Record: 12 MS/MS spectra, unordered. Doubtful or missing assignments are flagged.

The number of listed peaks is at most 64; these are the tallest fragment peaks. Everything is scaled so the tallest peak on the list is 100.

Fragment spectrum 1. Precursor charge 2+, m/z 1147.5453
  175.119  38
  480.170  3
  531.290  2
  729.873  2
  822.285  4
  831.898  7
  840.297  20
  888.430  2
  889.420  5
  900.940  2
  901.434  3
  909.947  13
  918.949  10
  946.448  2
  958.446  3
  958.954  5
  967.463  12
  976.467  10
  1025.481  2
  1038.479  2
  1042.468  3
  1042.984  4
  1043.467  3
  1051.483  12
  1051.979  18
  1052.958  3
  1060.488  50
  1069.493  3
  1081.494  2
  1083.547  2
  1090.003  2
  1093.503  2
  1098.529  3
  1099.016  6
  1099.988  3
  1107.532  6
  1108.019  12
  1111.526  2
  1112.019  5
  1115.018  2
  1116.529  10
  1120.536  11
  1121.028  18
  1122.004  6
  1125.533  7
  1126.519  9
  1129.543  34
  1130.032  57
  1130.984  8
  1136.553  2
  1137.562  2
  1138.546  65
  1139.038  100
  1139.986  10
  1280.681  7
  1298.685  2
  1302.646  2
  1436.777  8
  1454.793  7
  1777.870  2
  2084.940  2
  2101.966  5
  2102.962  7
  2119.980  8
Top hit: NIDDGTSDRPYSHALVAGIDR, carrying a sodium ion in place of a proton (+21.982 Da) at an undetermined site
Confidence in the match: 0.40
Could also be: none of these (prob. 0.60)
Ions assigned: 1139.04 precursor-NH3^2+, 1138.55 precursor-H2O^2+, 1060.49 b20^2+, 175.12 y1, 840.30 b8, 1051.98 b20-NH3^2+, 1051.48 b20-H2O^2+, 1436.78 y13-H2O, 2119.98 b20, 2102.96 b20-NH3, 1454.79 y13, 1280.68 y12-H2O, 2101.97 b20-H2O, 822.29 b8-H2O, 480.17 b4, 1298.69 y12, 531.29 y5, 1025.48 y19-NH3^2+

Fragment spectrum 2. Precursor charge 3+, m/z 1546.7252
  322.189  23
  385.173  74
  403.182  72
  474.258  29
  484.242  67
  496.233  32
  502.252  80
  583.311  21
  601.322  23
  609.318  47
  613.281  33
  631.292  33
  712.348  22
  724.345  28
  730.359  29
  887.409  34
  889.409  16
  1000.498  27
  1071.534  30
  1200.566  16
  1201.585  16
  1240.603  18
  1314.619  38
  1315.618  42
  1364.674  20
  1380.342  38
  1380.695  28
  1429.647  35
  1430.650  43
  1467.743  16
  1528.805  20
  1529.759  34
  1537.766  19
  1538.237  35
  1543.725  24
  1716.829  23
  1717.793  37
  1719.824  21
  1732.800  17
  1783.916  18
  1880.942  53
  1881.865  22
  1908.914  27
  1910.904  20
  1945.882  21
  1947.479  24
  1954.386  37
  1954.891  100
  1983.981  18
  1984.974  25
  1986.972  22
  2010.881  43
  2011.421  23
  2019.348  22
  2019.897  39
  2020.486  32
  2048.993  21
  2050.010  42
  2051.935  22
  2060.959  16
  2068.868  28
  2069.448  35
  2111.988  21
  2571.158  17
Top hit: VSDTVVEPYNAVLSIHQLIENADAC[Propionamide]FC[Propionamide]IDNEALYDIC[Propionamide]FR + a sodium ion in place of a proton (+21.982 Da) (site open)
Confidence in the match: 0.40
Could also be: none of these (prob. 0.60)
Ions assigned: 1954.89 y32^2+, 502.25 b5, 385.17 b4-H2O, 403.18 b4, 484.24 b5-H2O, 609.32 y4, 1430.65 y11 13C, 1315.62 y10 13C, 2019.90 y15-H2O, 1314.62 y10, 1429.65 y11, 887.41 y6, 496.23 y3, 1071.53 y8, 474.26 a5, 730.36 b7, 724.35 y5, 1000.50 y7, 322.19 y2, 601.32 b6, 712.35 b7-H2O, 1945.88 y32-H2O^2+, 1719.82 b30^2+, 583.31 b6-H2O, 1200.57 y9

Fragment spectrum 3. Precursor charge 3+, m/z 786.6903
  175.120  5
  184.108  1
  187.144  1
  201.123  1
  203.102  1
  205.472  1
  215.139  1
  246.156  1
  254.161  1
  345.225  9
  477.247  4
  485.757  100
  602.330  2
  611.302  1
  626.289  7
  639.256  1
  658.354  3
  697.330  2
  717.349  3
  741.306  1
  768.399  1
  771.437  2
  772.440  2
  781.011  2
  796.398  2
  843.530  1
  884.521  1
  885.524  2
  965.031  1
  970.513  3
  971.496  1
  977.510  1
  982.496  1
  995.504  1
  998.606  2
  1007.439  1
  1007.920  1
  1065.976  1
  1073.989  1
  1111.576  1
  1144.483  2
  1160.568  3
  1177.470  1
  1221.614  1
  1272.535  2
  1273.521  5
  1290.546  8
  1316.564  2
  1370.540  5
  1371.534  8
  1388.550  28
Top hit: NPPGFAFVEFEDPRDAADAVR and a potassium ion in place of a proton (+37.956 Da), position not fixed by the fragments
Confidence in the match: 0.40
Could also be: none of these (prob. 0.60)
Ions assigned: 485.76 y9^2+, 1388.55 b12, 345.23 y3, 1371.53 b12-NH3, 626.29 int PRDAAD, 175.12 y1, 1273.52 b11, 1370.54 b12-H2O, 477.25 y9-NH3^2+, 717.35 y7, 970.51 y9, 781.01 precursor-NH3^3+, 602.33 y6, 1144.48 b10, 1073.99 y19^2+, 184.11 a2, 254.16 int PR, 1007.44 b18^2+

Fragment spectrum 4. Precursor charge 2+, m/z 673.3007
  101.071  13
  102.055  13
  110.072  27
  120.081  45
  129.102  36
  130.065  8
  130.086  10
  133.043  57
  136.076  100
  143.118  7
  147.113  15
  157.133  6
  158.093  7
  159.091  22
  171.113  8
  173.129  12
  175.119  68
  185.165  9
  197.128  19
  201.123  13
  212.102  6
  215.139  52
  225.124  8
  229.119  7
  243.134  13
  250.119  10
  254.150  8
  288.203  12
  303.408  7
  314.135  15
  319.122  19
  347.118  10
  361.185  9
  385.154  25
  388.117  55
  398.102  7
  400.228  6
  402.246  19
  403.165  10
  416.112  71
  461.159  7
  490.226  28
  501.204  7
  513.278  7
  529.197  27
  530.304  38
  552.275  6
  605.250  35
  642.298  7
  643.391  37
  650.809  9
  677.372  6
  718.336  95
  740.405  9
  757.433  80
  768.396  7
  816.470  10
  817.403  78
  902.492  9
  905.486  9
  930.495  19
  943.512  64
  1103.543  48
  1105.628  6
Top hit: C[Trioxidation]TYLVLDEADR
Confidence in the match: 0.85
Could also be: none of these (prob. 0.15)
Ions assigned: 136.08 imm Y, 718.34 y6, 817.40 y7, 416.11 b3, 175.12 y1, 388.12 a3, 605.25 y5, 490.23 y4, 529.20 b4, 930.50 y8, 102.06 imm E, 361.19 y3, 158.09 y1-NH3, 398.10 b3-H2O, 501.20 a4

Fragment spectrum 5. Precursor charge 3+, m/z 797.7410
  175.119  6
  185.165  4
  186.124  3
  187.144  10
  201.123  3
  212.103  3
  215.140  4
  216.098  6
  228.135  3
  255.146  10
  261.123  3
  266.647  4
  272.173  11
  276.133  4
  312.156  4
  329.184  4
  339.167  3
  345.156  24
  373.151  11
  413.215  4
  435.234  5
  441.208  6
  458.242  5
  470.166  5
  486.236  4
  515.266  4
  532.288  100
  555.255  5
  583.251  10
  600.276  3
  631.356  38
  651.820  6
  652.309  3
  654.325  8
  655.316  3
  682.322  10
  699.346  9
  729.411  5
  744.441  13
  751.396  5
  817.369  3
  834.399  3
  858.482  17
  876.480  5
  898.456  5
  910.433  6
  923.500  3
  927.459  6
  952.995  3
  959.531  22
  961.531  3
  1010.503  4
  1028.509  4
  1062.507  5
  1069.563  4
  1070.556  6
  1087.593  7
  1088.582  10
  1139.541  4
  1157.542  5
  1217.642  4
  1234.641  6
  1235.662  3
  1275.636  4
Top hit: FD[Dehydrated]GALNVDLTEFQTNLVPYPR
Confidence in the match: 0.85
Could also be: none of these (prob. 0.15)
Ions assigned: 532.29 y4, 631.36 y5, 345.16 a4, 959.53 y8, 858.48 y7, 744.44 y6, 373.15 b4, 272.17 y2, 187.14 int LT-CO, 583.25 b6-NH3, 682.32 b7-NH3, 255.15 y2-NH3, 699.35 b7, 1087.59 y9, 927.46 b9, 910.43 b9-NH3, 175.12 y1, 216.10 int TN, 1070.56 y9-NH3, 435.23 y3, 458.24 a5, 1157.54 b11, 266.65 y4^2+, 486.24 b5, 276.13 int FQ, 1028.51 b10, 215.14 int LT, 1139.54 b11-H2O, 515.27 y4-NH3, 1010.50 b10-H2O, 1217.64 y10-NH3, 329.18 int TNL, 600.28 b6, 339.17 int D[Dehydrated]GAL, 261.12 int PY, 228.14 int LN

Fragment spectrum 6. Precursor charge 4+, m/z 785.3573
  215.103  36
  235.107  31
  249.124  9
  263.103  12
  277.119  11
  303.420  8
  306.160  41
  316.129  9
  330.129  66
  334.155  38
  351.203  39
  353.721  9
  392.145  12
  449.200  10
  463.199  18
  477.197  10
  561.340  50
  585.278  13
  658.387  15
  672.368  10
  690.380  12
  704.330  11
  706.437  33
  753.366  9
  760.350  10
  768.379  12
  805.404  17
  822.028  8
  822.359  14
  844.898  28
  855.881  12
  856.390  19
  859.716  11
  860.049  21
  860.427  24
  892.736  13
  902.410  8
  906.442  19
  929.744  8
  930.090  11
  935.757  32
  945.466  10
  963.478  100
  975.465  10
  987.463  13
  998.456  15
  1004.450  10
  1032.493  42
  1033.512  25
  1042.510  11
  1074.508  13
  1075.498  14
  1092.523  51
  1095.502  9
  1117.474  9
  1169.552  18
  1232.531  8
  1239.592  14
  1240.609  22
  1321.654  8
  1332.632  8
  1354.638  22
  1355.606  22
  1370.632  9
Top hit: FWEVISDEHGIDPTGTYHGDSDLQLER with a sodium ion in place of a proton (+21.982 Da) (unlocalised)
Confidence in the match: 0.90
Could also be: -
Ions assigned: 1032.49 y9, 306.16 a2, 334.16 b2, 935.76 y25^3+, 844.90 y15^2+, 860.05 y23^3+ 13C, 463.20 b3, 1169.55 y10, 658.39 y5, 822.36 y22^3+ 13C, 892.74 y24^3+, 585.28 y10^2+, 987.46 y18^2+, 704.33 y19^3+, 859.72 y23^3+, 975.47 y8, 1232.53 y22^2+, 822.03 y22^3+, 1332.63 y11, 902.41 y16^2+

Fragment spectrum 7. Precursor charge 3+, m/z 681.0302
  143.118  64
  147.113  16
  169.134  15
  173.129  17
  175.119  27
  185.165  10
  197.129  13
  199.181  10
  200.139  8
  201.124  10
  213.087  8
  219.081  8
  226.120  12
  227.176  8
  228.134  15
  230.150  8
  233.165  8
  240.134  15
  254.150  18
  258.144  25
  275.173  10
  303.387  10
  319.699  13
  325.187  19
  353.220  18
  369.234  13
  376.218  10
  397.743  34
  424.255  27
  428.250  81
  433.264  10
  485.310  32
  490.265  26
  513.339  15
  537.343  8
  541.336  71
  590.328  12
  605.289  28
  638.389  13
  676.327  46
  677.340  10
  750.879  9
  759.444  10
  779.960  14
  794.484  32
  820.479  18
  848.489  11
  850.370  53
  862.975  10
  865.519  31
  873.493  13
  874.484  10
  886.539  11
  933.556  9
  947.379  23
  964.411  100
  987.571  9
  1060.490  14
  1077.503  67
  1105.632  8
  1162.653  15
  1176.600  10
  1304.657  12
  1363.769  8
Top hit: [Carbamidomethyl]-ISLGLPVGAVINC[Propionamide]ADNTGAK
Confidence in the match: 0.75
Could also be: none of these (prob. 0.25)
Ions assigned: 964.41 y9, 428.25 b4, 541.34 b5, 1077.50 y10, 143.12 a1, 850.37 y8, 676.33 y7, 794.48 b8, 865.52 b9, 605.29 y6, 424.26 int PVGAV, 490.27 y5, 258.14 b2, 947.38 y9-NH3, 325.19 int PVGA, 254.15 int PVG, 353.22 b3-H2O, 147.11 y1, 169.13 int PV-CO, 228.13 int IN, 513.34 a5, 240.13 b2-H2O, 1060.49 y10-NH3, 638.39 b6, 197.13 int PV, 376.22 y4, 201.12 y2-NH3, 275.17 y3, 750.88 y15^2+, 230.15 a2, 200.14 y2-H2O, 537.34 int PVGAVI

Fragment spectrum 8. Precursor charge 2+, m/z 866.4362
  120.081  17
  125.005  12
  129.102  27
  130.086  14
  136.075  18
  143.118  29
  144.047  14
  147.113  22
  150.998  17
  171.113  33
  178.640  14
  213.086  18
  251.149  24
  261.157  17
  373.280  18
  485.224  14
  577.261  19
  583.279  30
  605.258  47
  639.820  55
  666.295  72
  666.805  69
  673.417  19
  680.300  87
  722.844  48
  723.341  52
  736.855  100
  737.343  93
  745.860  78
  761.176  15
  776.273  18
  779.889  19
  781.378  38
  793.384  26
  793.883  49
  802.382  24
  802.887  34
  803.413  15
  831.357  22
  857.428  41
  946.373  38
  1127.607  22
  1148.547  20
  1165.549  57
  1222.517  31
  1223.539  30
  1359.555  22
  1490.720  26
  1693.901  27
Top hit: GLAPDLPEDLYHLIK and a calcium ion in place of two protons (+37.947 Da), position not fixed by the fragments
Confidence in the match: 0.90
Could also be: -
Ions assigned: 736.86 y12-H2O^2+, 737.34 y12-NH3^2+, 680.30 b12^2+, 745.86 y12^2+, 793.88 b14^2+ 13C, 605.26 b6, 857.43 precursor-H2O^2+, 946.37 b9, 781.38 y13^2+, 171.11 b2, 1222.52 b11, 143.12 a2, 129.10 y1-H2O, 793.38 b14^2+, 1490.72 y12, 251.15 int HL, 831.36 b8, 147.11 y1, 1127.61 y9, 577.26 a6, 373.28 y3, 136.08 imm Y, 130.09 y1-NH3

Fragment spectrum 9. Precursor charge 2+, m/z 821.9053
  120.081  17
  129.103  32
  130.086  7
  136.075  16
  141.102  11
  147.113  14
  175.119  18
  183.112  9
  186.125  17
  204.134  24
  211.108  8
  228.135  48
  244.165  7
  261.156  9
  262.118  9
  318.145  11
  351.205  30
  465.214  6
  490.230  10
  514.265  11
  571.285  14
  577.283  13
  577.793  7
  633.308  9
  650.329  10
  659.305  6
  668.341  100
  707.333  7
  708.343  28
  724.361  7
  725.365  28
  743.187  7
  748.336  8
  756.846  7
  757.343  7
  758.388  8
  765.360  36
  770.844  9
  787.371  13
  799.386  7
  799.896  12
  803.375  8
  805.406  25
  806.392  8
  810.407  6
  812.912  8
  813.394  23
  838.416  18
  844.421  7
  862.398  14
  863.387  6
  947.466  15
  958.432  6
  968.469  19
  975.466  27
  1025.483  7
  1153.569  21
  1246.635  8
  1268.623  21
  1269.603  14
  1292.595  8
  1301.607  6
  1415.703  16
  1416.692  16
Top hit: none found

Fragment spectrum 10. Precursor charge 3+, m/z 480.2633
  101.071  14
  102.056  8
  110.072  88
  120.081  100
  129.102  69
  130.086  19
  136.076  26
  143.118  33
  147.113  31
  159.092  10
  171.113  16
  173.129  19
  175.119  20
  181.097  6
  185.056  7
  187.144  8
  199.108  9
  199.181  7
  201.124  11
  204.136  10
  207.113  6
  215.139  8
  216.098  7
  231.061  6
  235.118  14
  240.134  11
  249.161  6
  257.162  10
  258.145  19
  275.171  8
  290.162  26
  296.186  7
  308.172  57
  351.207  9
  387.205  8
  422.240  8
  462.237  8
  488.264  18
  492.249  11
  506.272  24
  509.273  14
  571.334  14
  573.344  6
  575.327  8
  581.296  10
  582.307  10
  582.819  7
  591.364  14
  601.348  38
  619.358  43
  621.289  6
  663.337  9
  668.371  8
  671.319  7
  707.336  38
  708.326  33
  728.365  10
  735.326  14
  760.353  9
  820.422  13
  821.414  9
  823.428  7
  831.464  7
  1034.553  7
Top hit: GIHPTIIS[Dehydrated]ESFQK
Confidence in the match: 0.65
Could also be: GIHPTIISE[Dehydrated]SFQK (prob. 0.25)
Positional isomers that this scan does not fully resolve.
Ions assigned, taking the likeliest candidate: 120.08 imm F, 110.07 imm H, 129.10 y1-H2O, 308.17 b3, 619.36 b6, 601.35 b6-H2O, 707.34 y6, 143.12 a2, 147.11 y1, 290.16 b3-H2O, 506.27 b5, 258.15 y2-NH3, 130.09 y1-NH3, 488.26 b5-H2O, 171.11 b2, 591.36 a6, 101.07 imm Q, 235.12 int HP, 509.27 y4, 820.42 y7, 492.25 y4-NH3, 257.16 y2-H2O, 199.11 int PT, 422.24 y3, 102.06 imm E, 187.14 int TI-CO, 275.17 y2, 215.14 int TI, 1034.55 y9, 621.29 y5-NH3, 181.10 int PT-H2O

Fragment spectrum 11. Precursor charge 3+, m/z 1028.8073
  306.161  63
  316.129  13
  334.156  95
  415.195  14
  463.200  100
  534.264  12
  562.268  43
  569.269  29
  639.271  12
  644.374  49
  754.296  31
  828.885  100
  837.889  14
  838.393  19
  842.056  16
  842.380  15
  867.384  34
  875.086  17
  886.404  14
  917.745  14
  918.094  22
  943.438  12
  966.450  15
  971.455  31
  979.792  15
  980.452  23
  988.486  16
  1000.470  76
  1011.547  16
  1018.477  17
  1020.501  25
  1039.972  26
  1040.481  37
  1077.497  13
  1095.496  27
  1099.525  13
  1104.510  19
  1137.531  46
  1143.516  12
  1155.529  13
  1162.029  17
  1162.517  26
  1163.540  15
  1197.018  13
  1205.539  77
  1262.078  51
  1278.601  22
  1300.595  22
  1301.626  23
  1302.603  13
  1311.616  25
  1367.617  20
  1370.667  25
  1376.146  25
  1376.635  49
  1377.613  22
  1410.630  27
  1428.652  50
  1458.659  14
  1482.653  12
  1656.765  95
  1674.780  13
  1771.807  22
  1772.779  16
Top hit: no confident match

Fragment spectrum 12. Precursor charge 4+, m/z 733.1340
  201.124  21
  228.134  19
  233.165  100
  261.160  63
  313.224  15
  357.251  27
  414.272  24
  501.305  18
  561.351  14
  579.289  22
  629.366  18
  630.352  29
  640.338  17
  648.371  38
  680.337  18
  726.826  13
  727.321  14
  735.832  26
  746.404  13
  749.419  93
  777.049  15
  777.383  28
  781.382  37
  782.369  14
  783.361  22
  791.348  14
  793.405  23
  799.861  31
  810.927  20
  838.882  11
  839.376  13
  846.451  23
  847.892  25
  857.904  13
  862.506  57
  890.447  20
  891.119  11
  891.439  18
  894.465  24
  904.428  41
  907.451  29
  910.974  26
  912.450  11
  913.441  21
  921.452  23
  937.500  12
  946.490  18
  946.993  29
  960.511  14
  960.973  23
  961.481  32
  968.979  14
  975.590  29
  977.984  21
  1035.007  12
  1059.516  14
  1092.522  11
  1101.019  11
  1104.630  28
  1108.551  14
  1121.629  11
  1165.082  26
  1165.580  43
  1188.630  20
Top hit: LFIGGLPNYLNDDQVKELLTSFGPLK + a calcium ion in place of two protons (+37.947 Da) (site open)
Confidence in the match: 0.40
Could also be: none of these (prob. 0.60)
Ions assigned: 233.17 a2, 749.42 y7, 261.16 b2, 862.51 y8, 1165.58 y20^2+ 13C, 904.43 b16-H2O^2+, 648.37 y6, 975.59 y9, 630.35 y6-H2O, 1104.63 y10, 777.38 y20^3+ 13C, 357.25 y3, 1165.08 y20^2+, 414.27 y4, 921.45 y16^2+, 913.44 b16^2+, 890.45 y24^3+, 228.13 int LN, 777.05 y20^3+, 968.98 y17-H2O^2+, 1059.52 y18^2+, 912.45 y16-H2O^2+

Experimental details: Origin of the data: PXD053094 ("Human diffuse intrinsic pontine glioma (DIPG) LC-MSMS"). The sample analysed here came from Homo sapiens. Conditions of this sample: material: anti-Flag immunoprecipitate from whole-cell lysate; extract: Flag affinity pull-down, SDS-PAGE gel bands. Enzyme: trypsin. MS2 spectra: HCD, acquired on Q Exactive HF.